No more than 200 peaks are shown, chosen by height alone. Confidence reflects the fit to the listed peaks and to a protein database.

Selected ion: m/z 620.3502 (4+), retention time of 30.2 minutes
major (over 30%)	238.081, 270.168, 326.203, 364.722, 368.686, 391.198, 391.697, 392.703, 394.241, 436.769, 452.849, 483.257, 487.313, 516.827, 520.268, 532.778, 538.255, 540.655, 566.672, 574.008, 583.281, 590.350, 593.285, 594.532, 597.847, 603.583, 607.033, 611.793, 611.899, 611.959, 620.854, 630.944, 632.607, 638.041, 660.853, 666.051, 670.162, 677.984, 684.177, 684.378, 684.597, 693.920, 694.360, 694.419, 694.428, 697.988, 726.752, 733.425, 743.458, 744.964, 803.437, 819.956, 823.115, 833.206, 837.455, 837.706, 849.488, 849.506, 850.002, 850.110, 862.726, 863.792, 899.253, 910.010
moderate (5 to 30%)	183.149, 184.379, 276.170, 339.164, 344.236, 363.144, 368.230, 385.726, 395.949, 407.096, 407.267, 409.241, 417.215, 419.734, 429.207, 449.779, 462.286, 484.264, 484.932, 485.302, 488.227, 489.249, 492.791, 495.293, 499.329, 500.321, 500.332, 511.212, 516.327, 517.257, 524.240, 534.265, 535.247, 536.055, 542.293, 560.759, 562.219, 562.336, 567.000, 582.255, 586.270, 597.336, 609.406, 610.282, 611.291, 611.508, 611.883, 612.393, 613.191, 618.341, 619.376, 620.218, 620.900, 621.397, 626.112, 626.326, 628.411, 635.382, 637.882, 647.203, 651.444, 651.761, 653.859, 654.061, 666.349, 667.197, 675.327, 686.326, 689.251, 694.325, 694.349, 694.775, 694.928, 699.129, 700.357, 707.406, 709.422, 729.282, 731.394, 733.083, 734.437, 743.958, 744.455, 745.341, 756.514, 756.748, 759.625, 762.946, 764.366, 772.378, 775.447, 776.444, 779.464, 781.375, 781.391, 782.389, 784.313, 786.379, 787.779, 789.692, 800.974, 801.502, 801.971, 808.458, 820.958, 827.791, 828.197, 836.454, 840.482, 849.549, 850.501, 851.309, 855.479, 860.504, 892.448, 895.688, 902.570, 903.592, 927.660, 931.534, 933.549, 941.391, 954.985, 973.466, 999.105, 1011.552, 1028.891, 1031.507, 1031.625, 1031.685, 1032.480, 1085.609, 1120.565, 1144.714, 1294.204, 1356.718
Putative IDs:
#1 DPAKAPNSPDVLEIEFKKGVPVK [probable, 90%]
Mods: none
Molecular formula: C113H184N28O34
Share of listed intensity explained: 16%
Bonds covered: 10 of 22
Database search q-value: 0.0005
From protein: Argininosuccinate synthase (Ass1, P16460)
Residues: 212-234
Taxon: Mus musculus
Measured neutral mass: 2477.372 Da
Stretches of unproven order: D1-A5, P6-N7, L12-E13, F16-K18, G19-K23
Matched peaks: 499.33: y5; 902.57: y8; 1031.63: y9; 516.33: y9++; 1144.71: y10; 693.92: y12++; 743.46: y13++; 800.97: y14++; 849.49: y15++; 566.67: y15+++; 666.05: y18+++; 483.26: b5; 694.36: b7; 781.39: b8; 391.20: b8++; 326.20: y3-NH3; 734.44: y13-H2O++; 840.48: y15-H2O++; 339.16: b7-NH3++; 764.37: b8-NH3; 488.23: b10-H2O++; 538.26: b11-NH3++; 391.70: b8++ isotope; 484.26: b5 isotope; 743.96: y13++ isotope; 744.46: y13++ 2nd isotope; 744.96: y13++ 3rd isotope

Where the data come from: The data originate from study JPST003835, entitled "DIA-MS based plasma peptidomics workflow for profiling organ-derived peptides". The sample under study is from Mus musculus. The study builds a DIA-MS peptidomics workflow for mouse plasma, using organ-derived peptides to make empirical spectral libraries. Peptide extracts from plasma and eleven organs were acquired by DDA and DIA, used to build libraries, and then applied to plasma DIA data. The sample: material: liver; extract: endogenous peptide extract. No digest: the peptides were measured without adding a protease. Measured on timsTOF HT.